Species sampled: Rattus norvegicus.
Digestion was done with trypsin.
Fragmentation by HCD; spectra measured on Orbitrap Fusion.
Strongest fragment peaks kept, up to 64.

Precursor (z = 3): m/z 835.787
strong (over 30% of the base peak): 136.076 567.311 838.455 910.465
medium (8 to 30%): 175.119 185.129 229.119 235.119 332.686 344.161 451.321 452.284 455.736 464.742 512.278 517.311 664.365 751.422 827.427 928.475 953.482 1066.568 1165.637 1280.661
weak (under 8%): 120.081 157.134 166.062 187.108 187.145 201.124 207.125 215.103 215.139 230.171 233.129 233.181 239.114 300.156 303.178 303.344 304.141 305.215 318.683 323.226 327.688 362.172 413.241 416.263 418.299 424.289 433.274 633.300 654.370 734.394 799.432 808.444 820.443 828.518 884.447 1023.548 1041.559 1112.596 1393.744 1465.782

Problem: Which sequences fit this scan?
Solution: (+304.21)-FDPYTLAIDVLDSPHTIQR
Match probability: 0.99

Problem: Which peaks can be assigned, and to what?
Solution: 175.119 -> y1, 303.178 -> y2, 416.263 -> y3, 517.311 -> y4, 654.370 -> y5, 327.688 -> y5++, 751.422 -> y6, 838.455 -> y7, 953.482 -> y8, 1066.568 -> y9, 1165.637 -> y10, 1280.661 -> y11, 1393.744 -> y12, 452.284 -> b1, 567.311 -> b2, 664.365 -> b3, 827.427 -> b4, 928.475 -> b5, 1041.559 -> b6, 1112.596 -> b7, 318.683 -> y5-H2O++, 734.394 -> y6-NH3, 820.443 -> y7-H2O, 910.465 -> b5-H2O, 1023.548 -> b6-H2O, 424.289 -> a1, 799.432 -> a4, 157.134 -> int. LA-CO, 185.129 -> int. LA, 187.108 -> int. DV-CO, 187.145 -> int. TL-CO, 201.124 -> int. ID-CO, 207.125 -> int. PH-CO, 215.103 -> int. DV, 215.139 -> int. TL, 229.119 -> int. ID, 235.119 -> int. PH, 239.114 -> int. HT, 300.156 -> int. AID, 344.161 -> int. PYT-H2O, 362.172 -> int. PYT, 413.241 -> int. LAID, 120.081 -> imm(F), 136.076 -> imm(Y), 305.215 -> tag ion

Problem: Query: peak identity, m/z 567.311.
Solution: That peak, m/z 567.311, is b2: the first 2 residues (FD), charge 1+.